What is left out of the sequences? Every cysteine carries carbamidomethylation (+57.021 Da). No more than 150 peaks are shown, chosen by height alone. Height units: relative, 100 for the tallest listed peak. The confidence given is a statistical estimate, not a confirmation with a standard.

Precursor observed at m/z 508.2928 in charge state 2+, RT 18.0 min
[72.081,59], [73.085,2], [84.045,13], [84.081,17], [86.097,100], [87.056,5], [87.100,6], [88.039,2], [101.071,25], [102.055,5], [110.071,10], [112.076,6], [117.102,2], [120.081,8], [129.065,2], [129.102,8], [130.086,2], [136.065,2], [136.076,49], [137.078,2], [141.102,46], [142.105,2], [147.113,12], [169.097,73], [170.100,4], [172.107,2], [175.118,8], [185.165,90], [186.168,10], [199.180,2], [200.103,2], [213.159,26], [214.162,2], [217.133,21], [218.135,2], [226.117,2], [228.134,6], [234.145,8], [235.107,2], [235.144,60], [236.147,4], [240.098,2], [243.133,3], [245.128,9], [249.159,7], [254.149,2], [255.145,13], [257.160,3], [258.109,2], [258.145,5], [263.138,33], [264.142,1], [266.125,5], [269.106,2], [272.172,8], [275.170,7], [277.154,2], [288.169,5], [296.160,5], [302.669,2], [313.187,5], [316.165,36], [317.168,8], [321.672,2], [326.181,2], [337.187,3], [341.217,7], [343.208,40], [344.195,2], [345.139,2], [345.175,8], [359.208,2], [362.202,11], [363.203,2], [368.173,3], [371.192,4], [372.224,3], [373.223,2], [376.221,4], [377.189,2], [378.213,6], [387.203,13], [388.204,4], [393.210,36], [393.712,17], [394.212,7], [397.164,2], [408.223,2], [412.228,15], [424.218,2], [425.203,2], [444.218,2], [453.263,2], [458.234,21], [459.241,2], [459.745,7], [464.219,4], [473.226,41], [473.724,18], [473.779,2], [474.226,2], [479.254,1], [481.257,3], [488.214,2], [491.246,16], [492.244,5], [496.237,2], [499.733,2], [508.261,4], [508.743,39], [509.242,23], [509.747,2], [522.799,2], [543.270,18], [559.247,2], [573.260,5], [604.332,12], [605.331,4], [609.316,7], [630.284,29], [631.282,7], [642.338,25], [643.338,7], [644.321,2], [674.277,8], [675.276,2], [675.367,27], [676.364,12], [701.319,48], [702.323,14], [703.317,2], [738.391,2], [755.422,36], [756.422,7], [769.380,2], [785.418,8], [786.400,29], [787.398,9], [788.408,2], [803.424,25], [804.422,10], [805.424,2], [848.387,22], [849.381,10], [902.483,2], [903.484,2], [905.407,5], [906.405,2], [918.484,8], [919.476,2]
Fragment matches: y1 +K at 147.113, y2 +S at 234.145, y3 +Q at 362.202, y4 +E at 491.246, y5 +L at 604.332, y5 2+ at 302.669, y6 +A at 675.367, y7 +Q at 803.424, y8 +V at 902.483, b2 +LV at 213.159, b3 +Q at 341.217, y1-H2O at 129.102, y1-NH3 at 130.086, y3-H2O at 344.195, y3-NH3 at 345.175, y7-H2O at 785.418, y7-NH3 at 786.400, y7-H2O 2+ at 393.210, a2 at 185.165, internal-QAL at 313.187, internal-EQS at 345.139, internal-LEQ at 371.192, imm. V at 72.081, imm. E-H2O at 84.045, imm. K-NH3 at 84.081, imm. L/I at 86.097, imm. Q at 101.071, imm. E at 102.055, imm. V isotope at 73.085, imm. L/I isotope at 87.100, a2 isotope at 186.168, b2 isotope at 214.162, y3 isotope at 363.203, y7-H2O 2+ isotope at 393.712, y7-H2O 2+ 2nd isotope at 394.212, y5 isotope at 605.331, y7-NH3 isotope at 787.398, y7-NH3 2nd isotope at 788.408, y7 isotope at 804.422, y7 2nd isotope at 805.424
Proposed sequence: LVQALEQSK
Estimated probability: 0.99
Modified residues: none | Precursor mass error: +0.1 ppm | Share of listed intensity explained: 37% | Cleavages seen: 8 of 8 | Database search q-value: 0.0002 | From protein: MICOS complex subunit MIC60 (NEZAVI_LOCUS7204, A0A9P0H8I2) | Position in protein: 366-374 | Taxon: Nezara viridula | Residues whose order the peaks leave open: none

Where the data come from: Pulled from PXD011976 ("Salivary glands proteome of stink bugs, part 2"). The sample was sourced from Nezara viridula. Sample conditions: material: salivary glands; sex and stage: mature female; extract: soluble protein extract, trypsin digest. Digestion protease: trypsin. Run on Q Exactive Plus.